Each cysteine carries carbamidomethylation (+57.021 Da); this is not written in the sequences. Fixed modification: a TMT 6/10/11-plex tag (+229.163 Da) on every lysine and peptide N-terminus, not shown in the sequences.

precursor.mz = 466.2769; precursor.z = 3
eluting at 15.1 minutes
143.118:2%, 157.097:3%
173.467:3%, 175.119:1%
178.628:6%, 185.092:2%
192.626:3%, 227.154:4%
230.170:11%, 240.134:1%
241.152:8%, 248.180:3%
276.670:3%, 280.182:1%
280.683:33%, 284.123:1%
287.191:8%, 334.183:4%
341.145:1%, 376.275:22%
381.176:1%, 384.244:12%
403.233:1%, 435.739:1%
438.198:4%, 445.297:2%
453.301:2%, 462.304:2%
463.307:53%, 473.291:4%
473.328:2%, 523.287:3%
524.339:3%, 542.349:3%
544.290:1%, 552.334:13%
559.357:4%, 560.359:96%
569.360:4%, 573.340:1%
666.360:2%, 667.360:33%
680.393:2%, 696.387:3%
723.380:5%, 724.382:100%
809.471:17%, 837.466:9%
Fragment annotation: 157.097 = int PS-CO, 185.092 = int PS, 230.170 = cleaved tag, 280.683 = y3++, 284.123 = int PAD, 287.191 = b1, 341.145 = int PADG, 376.275 = y1, 381.176 = int PPAD, 384.244 = b2, 438.198 = int PPADG, 445.297 = y2-H2O, 453.301 = a3, 463.307 = y2, 524.339 = a4, 542.349 = y3-H2O, 552.334 = b4, 560.359 = y3, 667.360 = b5, 696.387 = a6, 724.382 = b6, 809.471 = a7, 837.466 = b7
Rank 1: GPPADGIPSK
Posterior probability: 0.99
Modified residues: only the fixed ones; Chemical formula: C57[13C]8H107N13[15N]2O18; Calculated mass: 1395.8128 Da; Error: -2.8 ppm; Matched intensity: 86%; Protein's organism: Chaetomium thermophilum; Observed mass: 1395.809 Da; Stretches of unproven order: P3-A4

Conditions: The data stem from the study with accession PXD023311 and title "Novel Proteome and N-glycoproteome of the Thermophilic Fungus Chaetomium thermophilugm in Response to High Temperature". The sample comes from Thermochaetoides thermophila. Sample conditions: strain: CGMCC 3.17990; material: mycelium; medium: CCM medium; time: 3 days growth; temperature: 30, 50 and 55 °C mixed in one TMT set; fraction: 2. Proteolytic enzyme: trypsin. Mass spectrometer Q Exactive Plus, fragmentation HCD.